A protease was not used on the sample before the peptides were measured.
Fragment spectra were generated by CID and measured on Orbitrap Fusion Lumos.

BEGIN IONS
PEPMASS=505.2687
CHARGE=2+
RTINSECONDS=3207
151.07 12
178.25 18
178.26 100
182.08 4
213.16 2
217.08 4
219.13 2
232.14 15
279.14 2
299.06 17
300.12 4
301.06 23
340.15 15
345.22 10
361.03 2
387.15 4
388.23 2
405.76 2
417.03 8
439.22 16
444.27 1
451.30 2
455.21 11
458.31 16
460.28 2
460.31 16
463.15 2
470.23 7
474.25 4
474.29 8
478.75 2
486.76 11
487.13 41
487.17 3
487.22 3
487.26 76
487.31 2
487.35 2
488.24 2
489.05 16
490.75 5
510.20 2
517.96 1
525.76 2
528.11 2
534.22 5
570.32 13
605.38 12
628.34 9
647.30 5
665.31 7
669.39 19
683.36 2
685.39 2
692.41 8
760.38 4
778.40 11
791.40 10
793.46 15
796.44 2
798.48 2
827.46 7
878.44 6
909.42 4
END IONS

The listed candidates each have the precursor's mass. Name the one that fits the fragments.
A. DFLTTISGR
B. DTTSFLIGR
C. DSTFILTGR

B, i.e. DTTSFLIGR.

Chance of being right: 99%
What each peak is:
458.31,y4
232.14,y2
793.46,y7
605.38,y5
778.40,b7
345.22,y3
692.41,y6
665.31,b6
534.22,b5-H2O
647.30,b6-H2O
217.08,b2
387.15,b4-H2O
300.12,b3-H2O
760.38,b7-H2O
388.23,y7-H2O++